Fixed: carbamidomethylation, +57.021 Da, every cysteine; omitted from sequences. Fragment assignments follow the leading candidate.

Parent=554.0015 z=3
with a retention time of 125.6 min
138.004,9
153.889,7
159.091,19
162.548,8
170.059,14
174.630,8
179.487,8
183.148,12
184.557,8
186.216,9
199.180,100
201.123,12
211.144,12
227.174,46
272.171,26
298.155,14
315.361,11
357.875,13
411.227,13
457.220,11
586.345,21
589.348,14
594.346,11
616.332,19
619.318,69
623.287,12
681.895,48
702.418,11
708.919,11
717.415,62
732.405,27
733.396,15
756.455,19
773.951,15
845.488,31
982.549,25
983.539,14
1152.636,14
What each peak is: {"183.148": "PL-CO internal", "199.180": "a2", "211.144": "PL internal", "227.174": "b2", "272.171": "y2", "619.318": "y5", "681.895": "y12(2+)", "717.415": "y13(2+)", "732.405": "y6", "773.951": "y14(2+)", "845.488": "y7", "982.549": "y8", "1152.636": "y10"}
Rank 1: LLAPLGLHLLPYSPR (prob. 99%)
Modified residues: none | Formula: C80H130N20O18 | Theoretical neutral mass: 1658.9872 Da | Precursor mass error: -2.7 ppm | Bonds covered: 9 of 14 | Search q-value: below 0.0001

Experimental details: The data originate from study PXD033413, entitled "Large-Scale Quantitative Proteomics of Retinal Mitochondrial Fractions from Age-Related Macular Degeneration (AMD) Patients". Taxon: Homo sapiens. Digested with trypsin. The instrument used was Orbitrap Fusion Lumos.